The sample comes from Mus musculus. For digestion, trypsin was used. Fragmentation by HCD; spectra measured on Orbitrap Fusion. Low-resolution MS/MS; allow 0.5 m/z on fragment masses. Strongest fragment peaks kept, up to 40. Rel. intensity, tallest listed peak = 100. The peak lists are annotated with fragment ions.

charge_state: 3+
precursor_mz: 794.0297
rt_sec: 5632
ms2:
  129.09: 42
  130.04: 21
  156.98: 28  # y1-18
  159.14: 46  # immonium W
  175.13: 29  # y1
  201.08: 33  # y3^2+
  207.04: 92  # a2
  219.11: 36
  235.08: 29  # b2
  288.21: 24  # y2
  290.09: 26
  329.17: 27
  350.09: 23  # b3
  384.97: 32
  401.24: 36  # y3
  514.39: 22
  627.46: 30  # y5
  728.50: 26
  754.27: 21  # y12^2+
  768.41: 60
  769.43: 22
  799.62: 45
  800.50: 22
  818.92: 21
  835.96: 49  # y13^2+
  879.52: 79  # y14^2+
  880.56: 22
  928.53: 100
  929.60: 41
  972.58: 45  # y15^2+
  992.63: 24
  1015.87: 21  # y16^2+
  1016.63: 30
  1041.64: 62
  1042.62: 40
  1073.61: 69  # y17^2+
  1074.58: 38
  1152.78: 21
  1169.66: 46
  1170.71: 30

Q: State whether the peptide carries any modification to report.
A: No reportable modification.

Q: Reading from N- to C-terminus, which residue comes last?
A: Arginine (R).

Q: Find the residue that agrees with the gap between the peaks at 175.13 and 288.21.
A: The separation is 113.08, consistent with leucine or isoleucine (L/I) at residue mass 113.08.

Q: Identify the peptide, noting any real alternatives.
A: SFDSWSYSEMEKEFPELIR (confident, 99%)